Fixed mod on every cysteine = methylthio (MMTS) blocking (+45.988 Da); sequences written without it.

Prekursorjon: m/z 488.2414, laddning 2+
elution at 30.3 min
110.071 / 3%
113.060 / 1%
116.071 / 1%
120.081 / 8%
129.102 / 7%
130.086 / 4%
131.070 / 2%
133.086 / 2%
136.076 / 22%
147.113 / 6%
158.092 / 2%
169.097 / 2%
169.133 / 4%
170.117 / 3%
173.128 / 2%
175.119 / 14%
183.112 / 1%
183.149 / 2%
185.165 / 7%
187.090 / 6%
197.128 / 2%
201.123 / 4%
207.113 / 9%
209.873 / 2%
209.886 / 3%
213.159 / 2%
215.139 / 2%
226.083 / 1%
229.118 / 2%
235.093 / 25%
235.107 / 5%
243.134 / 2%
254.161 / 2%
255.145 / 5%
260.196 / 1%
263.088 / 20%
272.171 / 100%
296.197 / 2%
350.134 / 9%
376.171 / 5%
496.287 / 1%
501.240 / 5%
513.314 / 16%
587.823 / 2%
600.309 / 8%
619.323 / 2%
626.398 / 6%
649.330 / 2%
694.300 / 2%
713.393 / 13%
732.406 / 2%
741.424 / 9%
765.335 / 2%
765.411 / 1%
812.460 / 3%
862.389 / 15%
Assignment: ICLVNDPR (0.99)
Elemental formula: C40H70N12O12S2 | Calculated monoisotopic mass: 974.4678 Da | Share of listed intensity explained: 57% | Bonds covered: 6 of 7 | Protein match: Bleomycin hydrolase (BLMH, Q13867) | Location: 268-275 | Taxon: Homo sapiens | Order taken from the database: N5-D6
Annotated peaks: 175.12 is y1; 272.17 is y2; 501.24 is y4; 600.31 is y5; 713.39 is y6; 862.39 is y7; 263.09 is b2; 376.17 is b3; 158.09 is y1-NH3; 254.16 is y2-H2O; 255.15 is y2-NH3; 235.09 is a2; 185.17 is internal LV-CO; 213.16 is internal LV

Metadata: The study's record names Caenorhabditis elegans and Homo sapiens. Conditions of this sample: strain: HEK293; material: cells; extract: anti-HA immunoprecipitate; method: Q Exactive HF, HCD. The proteins had been digested by trypsin. Fragmentation mode: HCD.